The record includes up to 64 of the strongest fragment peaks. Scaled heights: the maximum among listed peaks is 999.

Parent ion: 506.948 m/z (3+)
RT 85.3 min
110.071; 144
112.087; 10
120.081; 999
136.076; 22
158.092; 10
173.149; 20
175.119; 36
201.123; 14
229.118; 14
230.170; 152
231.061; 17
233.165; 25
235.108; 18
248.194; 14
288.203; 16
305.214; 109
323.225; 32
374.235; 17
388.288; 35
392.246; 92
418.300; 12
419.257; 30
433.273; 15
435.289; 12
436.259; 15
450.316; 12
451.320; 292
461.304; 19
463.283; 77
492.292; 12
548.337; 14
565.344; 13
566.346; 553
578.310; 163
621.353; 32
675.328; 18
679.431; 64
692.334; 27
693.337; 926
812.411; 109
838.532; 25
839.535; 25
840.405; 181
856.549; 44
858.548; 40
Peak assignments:
- y1, 451.320
- y2, 566.346
- y3, 679.431
- b1, 392.246
- b2, 463.283
- b3, 578.310
- b4, 693.337
- b5, 840.405
- y2-H2O, 548.337
- b4-H2O, 675.328
- a2, 435.289
- a5, 812.411
- int. ID-CO, 201.123
- int. ID, 229.118
- int. DD, 231.061
- immonium F, 120.081
- intact tag, 305.214
Putative IDs:
* [TMTpro]-SADDFIDK[TMTpro]	almost certain
Chemical formula: C55[13C]14H109N11[15N]4O22
Monoisotopic mass: 1517.8223 Da
Bond coverage: 7 of 7
Protein: Nck-associated protein 1 (NCKAP1, Q9Y2A7)
Protein positions: 396-403
Organism: Homo sapiens

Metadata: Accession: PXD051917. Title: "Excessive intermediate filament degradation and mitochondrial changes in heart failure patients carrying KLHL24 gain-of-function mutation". The biological source of the sample is Homo sapiens. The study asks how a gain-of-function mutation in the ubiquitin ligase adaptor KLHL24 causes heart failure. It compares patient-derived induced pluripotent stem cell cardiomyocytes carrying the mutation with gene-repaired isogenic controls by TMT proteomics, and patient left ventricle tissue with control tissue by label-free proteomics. Digestion was done with trypsin. Measured on Orbitrap Exploris 480 (HCD).